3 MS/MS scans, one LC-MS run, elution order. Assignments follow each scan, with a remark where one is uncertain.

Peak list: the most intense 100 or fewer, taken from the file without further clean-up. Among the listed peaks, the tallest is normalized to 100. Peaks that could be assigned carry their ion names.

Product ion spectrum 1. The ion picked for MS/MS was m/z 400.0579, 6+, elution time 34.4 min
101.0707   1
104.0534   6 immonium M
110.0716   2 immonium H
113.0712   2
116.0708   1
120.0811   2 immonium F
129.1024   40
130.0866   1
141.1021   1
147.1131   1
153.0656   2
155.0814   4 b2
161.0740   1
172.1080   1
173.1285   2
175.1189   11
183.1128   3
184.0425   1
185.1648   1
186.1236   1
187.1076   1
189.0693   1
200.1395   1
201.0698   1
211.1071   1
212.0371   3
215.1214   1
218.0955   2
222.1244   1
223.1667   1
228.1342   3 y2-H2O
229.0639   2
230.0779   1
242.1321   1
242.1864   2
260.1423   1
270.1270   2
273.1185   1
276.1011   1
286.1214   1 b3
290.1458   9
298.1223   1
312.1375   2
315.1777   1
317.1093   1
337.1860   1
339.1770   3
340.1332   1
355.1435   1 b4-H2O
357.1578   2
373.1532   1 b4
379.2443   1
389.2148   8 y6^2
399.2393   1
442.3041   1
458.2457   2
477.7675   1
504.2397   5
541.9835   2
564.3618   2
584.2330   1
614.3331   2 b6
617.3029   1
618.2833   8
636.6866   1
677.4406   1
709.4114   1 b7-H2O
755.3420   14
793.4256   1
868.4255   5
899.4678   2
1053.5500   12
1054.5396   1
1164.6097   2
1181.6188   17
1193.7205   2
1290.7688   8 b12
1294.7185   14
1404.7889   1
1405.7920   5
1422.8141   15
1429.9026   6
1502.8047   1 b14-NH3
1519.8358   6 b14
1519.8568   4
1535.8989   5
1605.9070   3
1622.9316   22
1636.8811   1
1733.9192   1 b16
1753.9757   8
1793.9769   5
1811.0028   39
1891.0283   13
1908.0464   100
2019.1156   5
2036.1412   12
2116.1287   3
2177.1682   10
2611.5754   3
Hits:
1. PGMSLKIKGKIHNDVDRFLIN 90%
Organism: Mus musculus; Residues whose order the peaks leave open: P1-G2, L5-K6, I7-H12, N13-D14, R17-N21

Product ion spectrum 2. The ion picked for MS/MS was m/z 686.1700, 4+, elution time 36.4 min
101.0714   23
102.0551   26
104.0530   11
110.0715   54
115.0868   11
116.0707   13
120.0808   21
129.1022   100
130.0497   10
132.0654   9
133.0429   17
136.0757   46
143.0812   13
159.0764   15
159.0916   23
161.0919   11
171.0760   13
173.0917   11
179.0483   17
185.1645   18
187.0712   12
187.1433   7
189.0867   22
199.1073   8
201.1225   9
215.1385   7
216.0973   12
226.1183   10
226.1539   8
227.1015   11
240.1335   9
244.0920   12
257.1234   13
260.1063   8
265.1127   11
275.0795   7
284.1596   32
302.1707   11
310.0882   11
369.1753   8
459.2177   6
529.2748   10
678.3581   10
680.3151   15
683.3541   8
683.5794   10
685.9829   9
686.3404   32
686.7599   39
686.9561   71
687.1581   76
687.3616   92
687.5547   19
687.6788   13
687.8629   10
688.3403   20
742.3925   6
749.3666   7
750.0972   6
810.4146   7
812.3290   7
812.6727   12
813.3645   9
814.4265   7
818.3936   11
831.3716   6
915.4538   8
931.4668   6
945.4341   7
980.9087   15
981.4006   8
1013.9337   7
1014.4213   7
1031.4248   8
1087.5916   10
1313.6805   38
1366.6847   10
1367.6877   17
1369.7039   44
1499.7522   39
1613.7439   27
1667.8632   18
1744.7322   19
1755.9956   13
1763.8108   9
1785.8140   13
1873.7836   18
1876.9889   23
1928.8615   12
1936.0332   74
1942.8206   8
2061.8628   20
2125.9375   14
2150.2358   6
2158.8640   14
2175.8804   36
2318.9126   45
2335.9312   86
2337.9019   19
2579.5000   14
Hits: none found

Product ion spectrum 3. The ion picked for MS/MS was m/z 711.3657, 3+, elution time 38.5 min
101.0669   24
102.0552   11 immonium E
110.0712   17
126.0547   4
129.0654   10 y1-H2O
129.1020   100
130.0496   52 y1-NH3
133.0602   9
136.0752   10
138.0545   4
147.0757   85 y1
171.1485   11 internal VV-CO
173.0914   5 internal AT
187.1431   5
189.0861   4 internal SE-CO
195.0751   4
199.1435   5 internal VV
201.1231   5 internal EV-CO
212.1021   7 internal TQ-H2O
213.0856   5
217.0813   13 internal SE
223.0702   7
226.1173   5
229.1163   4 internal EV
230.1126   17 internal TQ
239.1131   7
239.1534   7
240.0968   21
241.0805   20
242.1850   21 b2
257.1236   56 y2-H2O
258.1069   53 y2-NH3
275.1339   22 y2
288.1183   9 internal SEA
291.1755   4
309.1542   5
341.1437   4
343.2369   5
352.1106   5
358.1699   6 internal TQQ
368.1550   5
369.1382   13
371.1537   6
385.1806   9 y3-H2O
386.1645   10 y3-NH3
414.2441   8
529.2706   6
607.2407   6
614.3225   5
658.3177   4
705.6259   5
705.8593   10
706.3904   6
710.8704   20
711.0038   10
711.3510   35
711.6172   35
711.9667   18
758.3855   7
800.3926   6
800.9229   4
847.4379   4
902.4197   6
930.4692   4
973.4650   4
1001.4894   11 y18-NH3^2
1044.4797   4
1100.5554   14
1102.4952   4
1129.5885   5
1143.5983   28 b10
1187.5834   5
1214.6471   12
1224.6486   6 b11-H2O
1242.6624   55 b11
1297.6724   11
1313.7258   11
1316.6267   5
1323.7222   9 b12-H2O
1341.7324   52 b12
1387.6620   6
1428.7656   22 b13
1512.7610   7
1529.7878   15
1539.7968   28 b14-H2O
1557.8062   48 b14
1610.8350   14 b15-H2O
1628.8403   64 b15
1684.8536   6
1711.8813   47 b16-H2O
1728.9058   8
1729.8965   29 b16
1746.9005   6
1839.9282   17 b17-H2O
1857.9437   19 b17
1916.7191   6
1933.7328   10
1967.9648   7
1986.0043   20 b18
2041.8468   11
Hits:
1. IKTIETRDGEVVSEATQQQ 98%
Organism: Mus musculus; Residues whose order the peaks leave open: I1-K2, T3-E10

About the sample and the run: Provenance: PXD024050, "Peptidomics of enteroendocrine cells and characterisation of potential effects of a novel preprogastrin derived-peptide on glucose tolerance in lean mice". Source species: Mus musculus. FACS-sorted cells or tissue homogenised in 6 M guanidine HCl, 80% acetonitrile precipitation, HLB µElution SPE, reduction and alkylation; nano-flow LC-MS/MS on Q Exactive Plus, data-dependent acquisition, PEAKS identification. These peptides were analyzed without prior protease digestion.